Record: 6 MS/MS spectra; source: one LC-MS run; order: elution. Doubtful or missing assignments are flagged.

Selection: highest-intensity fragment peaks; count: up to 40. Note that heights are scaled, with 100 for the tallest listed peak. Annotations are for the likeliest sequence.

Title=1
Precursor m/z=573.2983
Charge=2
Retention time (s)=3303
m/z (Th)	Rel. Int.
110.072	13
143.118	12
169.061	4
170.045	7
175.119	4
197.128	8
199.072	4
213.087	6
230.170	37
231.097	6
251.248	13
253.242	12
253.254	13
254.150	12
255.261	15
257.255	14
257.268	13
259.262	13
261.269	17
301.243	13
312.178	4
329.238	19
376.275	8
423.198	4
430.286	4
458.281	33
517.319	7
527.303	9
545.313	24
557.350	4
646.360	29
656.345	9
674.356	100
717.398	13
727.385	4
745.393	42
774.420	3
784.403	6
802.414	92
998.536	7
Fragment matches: nothing assigned
Hits: unidentified
Neutral mass: 1144.582 Da

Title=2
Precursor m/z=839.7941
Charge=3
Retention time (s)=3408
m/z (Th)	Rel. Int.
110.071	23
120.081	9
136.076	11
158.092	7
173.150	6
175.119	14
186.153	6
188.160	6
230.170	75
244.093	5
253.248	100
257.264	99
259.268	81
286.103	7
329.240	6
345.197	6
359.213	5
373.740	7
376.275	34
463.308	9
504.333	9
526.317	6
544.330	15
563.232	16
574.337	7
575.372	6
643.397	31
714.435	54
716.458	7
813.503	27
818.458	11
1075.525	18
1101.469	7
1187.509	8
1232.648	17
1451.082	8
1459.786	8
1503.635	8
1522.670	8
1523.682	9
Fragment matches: 376.275 y1+ +K[TMT6plex], 504.333 y2+ +Q, 575.372 y3+ +A, 818.458 y5+ +NE, 329.240 b1+ +[TMT6plex]-V, 544.330 b4+ +AGS, 643.397 b5+ +V, 714.435 b6+ +A, 813.503 b7+ +V, 526.317 b4-H2O+, 230.170 intact tag
Hits: {"[TMT6plex]-VAGSVAVANSDEASLVNEAQK[TMT6plex]": "fairly confident, 90%"}
Precursor error: +4.6 ppm
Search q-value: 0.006
Protein match: CUE domain-containing protein (KIW84_051366, A0A9D4WMA3)
Protein's organism: Pisum sativum
Neutral mass: 2516.360 Da
Stretches of unproven order: A2-S4, A8-V16, N17-E18

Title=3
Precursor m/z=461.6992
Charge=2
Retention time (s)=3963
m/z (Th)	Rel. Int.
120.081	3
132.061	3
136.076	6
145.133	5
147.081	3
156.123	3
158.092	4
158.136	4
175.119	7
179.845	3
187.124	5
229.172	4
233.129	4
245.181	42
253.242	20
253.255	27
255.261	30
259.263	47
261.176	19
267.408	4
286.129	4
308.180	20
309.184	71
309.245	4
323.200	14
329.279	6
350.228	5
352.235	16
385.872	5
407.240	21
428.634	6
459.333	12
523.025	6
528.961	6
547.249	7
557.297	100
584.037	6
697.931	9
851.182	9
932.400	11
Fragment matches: nothing assigned
Hits: no peptide assigned
Neutral mass: 921.384 Da

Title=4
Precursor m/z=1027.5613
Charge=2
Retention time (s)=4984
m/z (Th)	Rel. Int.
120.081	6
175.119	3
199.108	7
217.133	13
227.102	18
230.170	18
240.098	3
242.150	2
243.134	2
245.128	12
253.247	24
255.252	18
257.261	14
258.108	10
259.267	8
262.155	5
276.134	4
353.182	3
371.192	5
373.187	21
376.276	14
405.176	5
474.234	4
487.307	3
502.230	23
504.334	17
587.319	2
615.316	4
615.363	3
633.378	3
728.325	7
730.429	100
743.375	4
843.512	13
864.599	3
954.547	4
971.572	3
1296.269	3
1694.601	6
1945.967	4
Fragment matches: 376.276 y1+ +K[TMT6plex], 504.334 y2+ +Q, 633.378 y3+ +E, 730.429 y4+ +P, 843.512 y5+ +I, 971.572 y6+ +Q, 243.134 b2+ +[Acetyl]-SI, 487.307 y2-NH3+, 615.363 y3-H2O+, 954.547 y6-NH3+, 199.108 int. PE-CO, 217.133 int. PF-CO, 227.102 int. PE, 240.098 int. QE-H2O, 242.150 int. IQ, 245.128 int. PF, 258.108 int. QE, 276.134 int. FQ, 353.182 int. QEI-H2O, 371.192 int. QEI, 373.187 int. PFQ, 405.176 int. FQE, 502.230 int. EPFQ, 615.316 int. PFQEI, 728.325 int. PEPFQE, 743.375 int. PFQEIQ, 120.081 immonium F, 230.170 intact tag
Hits: {"[Acetyl]-SIPEPFQEIQIPEQK[TMT6plex]": "fairly confident, 90%"}
Precursor error: +7.1 ppm
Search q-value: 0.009
Protein match: TauD/TfdA-like domain-containing protein (KIW84_058132, A0A9D4X470)
Protein's organism: Pisum sativum
Neutral mass: 2053.108 Da
Stretches of unproven order: S1-I2, P3-I9

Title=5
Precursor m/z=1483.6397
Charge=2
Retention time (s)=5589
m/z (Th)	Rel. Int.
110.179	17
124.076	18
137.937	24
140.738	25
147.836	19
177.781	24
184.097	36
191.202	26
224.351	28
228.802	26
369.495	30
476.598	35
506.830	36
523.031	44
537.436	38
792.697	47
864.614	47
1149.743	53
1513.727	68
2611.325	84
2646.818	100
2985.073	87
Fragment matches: nothing assigned
Hits: no reliable match
Neutral mass: 2965.265 Da

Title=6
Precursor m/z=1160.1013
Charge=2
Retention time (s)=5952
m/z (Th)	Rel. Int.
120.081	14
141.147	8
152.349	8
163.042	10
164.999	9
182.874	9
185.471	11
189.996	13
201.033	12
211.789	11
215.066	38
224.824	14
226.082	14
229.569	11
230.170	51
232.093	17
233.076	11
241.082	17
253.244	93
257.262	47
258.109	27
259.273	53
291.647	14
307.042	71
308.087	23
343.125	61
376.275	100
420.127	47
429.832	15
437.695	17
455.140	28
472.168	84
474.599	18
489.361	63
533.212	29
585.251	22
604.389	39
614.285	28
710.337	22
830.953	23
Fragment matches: nothing assigned
Hits: not identified
Neutral mass: 2318.188 Da

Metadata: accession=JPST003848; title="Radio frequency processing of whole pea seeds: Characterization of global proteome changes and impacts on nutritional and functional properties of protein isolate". The sample originates from Lathyrus oleraceus subsp. oleraceus. The sample: material: seed protein isolate. Digested with trypsin. The instrument was Q Exactive.